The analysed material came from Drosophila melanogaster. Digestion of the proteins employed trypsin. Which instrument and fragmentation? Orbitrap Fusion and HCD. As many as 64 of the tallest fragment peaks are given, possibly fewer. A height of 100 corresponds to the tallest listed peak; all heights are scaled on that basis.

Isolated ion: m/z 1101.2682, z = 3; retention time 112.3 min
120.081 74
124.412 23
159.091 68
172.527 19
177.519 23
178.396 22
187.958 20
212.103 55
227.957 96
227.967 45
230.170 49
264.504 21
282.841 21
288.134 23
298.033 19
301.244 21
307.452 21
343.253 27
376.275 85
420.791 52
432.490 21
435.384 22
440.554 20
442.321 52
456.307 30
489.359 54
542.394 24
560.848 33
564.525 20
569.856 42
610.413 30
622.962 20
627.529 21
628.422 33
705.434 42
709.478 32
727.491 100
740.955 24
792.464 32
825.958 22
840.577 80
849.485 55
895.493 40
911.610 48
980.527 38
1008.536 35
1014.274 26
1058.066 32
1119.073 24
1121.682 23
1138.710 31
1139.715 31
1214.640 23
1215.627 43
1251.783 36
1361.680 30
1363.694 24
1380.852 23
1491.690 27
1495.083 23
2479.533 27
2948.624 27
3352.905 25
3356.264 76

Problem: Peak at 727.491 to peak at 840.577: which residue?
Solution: The residue matching the gap of 113.086 is leucine or isoleucine (L/I), residue mass 113.084.

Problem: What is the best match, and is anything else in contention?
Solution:
* [+229.1629]-LVVSVLAGTSLQTLEEAFSFMGSSELK[+229.1629] (near certain)

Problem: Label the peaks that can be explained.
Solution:
- b5+, 727.49
- y1+, 376.28
- b6+, 840.58
- imm(F), 120.08
- y6+, 849.49
- y2+, 489.36
- b2+, 442.32
- cleaved tag, 230.17
- b7+, 911.61
- y4+, 705.43
- y7+, 980.53
- b11-H2O+, 1251.78
- b4+, 628.42
- y5+, 792.46
- b5-H2O+, 709.48
- b10-H2O+ M+1, 1139.72
- b10-H2O+, 1138.71
- b4-H2O+, 610.41
- b1+, 343.25

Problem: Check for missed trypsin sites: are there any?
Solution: There are none.

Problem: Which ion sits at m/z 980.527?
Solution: m/z 980.527 = y7+; the last 7 residues (MGSSELK), charge 1+.